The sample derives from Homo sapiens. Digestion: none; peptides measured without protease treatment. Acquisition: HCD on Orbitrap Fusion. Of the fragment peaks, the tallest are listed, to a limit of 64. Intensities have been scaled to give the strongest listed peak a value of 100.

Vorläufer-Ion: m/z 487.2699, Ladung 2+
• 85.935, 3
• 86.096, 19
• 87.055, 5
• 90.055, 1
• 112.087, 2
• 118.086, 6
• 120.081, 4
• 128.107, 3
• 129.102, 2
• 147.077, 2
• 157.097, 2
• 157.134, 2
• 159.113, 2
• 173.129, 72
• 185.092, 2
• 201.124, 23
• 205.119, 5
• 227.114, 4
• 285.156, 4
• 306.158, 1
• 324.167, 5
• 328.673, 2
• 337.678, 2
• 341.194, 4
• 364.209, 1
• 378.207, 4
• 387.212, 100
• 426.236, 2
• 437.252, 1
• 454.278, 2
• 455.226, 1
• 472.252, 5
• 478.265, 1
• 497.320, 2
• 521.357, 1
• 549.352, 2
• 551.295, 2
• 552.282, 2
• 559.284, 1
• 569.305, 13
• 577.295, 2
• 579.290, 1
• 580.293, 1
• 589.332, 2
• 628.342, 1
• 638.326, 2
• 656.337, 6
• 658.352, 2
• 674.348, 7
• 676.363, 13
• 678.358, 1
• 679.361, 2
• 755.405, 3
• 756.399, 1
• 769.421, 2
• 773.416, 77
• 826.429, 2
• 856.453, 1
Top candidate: SLPSRLDSV
Reliability: leaning
Not ruled out: SLPSRDLSV - doubtful
The peaks leave doubt about the order of one residue pair.
Fragment assignments, assuming the first:
• 85.935, 3 ?
• 86.096, 19 imm. L/I
• 87.055, 5 ?
• 90.055, 1 ?
• 112.087, 2 imm. R-NH3
• 118.086, 6 y1
• 120.081, 4 ?
• 128.107, 3 ?
• 129.102, 2 ?
• 147.077, 2 ?
• 157.097, 2 int PS-CO
• 157.134, 2 ?
• 159.113, 2 ?
• 173.129, 72 a2
• 185.092, 2 int PS
• 201.124, 23 b2
• 205.119, 5 y2
• 227.114, 4 ?
• 285.156, 4 ?
• 306.158, 1 ?
• 324.167, 5 ?
• 328.673, 2 ?
• 337.678, 2 ?
• 341.194, 4 int PSR
• 364.209, 1 ?
• 378.207, 4 y7-H2O^2
• 387.212, 100 y7^2
• 426.236, 2 ?
• 437.252, 1 ?
• 454.278, 2 int LPSR
• 455.226, 1 ?
• 472.252, 5 int SRLD
• 478.265, 1 p-H2O^2
• 497.320, 2 ?
• 521.357, 1 ?
• 549.352, 2 ?
• 551.295, 2 ?
• 552.282, 2 ?
• 559.284, 1 ?
• 569.305, 13 int PSRLD
• 577.295, 2 ?
• 579.290, 1 ?
• 580.293, 1 ?
• 589.332, 2 y5
• 628.342, 1 ?
• 638.326, 2 ?
• 656.337, 6 int PSRLDS
• 658.352, 2 y6-H2O
• 674.348, 7 ?
• 676.363, 13 y6
• 678.358, 1 ?
• 679.361, 2 ?
• 755.405, 3 y7-H2O
• 756.399, 1 ?
• 769.421, 2 b7
• 773.416, 77 y7
• 826.429, 2 ?
• 856.453, 1 b8